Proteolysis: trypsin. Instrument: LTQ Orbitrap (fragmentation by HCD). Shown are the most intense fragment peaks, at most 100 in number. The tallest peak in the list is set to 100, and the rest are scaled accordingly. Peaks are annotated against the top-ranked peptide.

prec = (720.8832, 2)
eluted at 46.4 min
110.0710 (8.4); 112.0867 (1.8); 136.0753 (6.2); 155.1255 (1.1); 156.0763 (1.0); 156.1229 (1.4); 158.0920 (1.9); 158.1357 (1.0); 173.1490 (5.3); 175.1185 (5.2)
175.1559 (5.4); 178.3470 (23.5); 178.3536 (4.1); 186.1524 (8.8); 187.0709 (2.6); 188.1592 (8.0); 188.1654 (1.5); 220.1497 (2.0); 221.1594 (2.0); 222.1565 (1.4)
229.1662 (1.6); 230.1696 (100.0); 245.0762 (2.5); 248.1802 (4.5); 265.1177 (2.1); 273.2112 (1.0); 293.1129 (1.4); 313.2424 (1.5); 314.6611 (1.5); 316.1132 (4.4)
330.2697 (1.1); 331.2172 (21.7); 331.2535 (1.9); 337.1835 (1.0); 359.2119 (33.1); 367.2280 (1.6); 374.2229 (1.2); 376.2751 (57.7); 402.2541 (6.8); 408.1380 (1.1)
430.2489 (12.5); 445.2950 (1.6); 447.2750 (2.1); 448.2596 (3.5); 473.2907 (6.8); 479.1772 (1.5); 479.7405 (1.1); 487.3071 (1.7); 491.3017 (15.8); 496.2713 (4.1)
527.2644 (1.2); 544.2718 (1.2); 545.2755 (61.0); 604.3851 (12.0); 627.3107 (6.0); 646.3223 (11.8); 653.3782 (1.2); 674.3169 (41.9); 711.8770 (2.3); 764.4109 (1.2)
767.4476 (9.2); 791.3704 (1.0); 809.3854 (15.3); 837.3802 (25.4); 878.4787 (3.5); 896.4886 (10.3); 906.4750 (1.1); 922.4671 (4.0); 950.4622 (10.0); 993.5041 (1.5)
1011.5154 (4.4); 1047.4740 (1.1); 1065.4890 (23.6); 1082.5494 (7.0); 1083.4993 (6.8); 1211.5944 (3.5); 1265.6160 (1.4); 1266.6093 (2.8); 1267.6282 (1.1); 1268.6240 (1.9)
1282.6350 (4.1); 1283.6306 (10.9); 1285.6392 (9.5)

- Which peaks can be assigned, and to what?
  y1: 376.2751
y2: 491.3017
y3: 604.3851
y4: 767.4476
y5: 896.4886
y6: 1011.5154
y7: 1082.5494
b1: 359.2119
b2: 430.2489
b3: 545.2755
b4: 674.3169
b5: 837.3802
b6: 950.4622
b7: 1065.4890
y2-H2O: 473.2907
y5-H2O: 878.4787
y6-H2O: 993.5041
b3-H2O: 527.2644
b7-H2O: 1047.4740
a1: 331.2172
a2: 402.2541
a4: 646.3223
a5: 809.3854
a6: 922.4671
precursor-H2O^2: 711.8770
internal-AD: 187.0709
internal-DE: 245.0762
internal-EY-CO: 265.1177
internal-EY: 293.1129
internal-ADE: 316.1132
internal-DEY: 408.1380
internal-ADEY: 479.1772
imm(Y): 136.0753
cleaved tag: 230.1696

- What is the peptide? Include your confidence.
  [+229.1629]-EADEYLDK[+229.1629] - 99%